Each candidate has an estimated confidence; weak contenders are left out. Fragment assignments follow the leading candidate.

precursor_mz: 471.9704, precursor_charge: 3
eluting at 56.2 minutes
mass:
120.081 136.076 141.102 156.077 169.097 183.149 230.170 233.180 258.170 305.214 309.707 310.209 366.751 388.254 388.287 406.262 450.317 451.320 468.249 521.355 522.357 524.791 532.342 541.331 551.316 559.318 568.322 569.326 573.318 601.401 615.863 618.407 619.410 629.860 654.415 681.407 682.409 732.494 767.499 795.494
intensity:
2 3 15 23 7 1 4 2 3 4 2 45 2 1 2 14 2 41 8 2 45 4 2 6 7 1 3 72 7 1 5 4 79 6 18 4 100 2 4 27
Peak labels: 136.076 imm Y, 141.102 int. PA-CO, 169.097 int. PA, 305.214 cleaved tag, 310.209 y3++, 366.751 y4++, 406.262 b1, 451.320 y1, 522.357 y2, 541.331 a2, 551.316 b2-H2O, 569.326 b2, 601.401 y3-H2O, 619.410 y3, 654.415 a3, 682.409 b3, 732.494 y4, 767.499 a4, 795.494 b4
First choice: (+304.21)-TYILPAK(+304.21) [99%]
Calculated mass: 1412.8888 Da
Share of listed intensity explained: 85%
From protein: A-type potassium channel modulatory protein DPP6 (Dpp6, Q9Z218)
Position in protein: 658-664
Protein's organism: Mus musculus
Peptide ends: one end was not made by the enzyme
Residues the ladder does not order: none

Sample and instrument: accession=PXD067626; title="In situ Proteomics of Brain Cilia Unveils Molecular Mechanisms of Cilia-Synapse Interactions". The sample was taken from Mus musculus. Experimental condition: extract: streptavidin-enriched biotinylated proteins; fraction: fraction 10. enzyme=trypsin. Acquired with HCD fragmentation.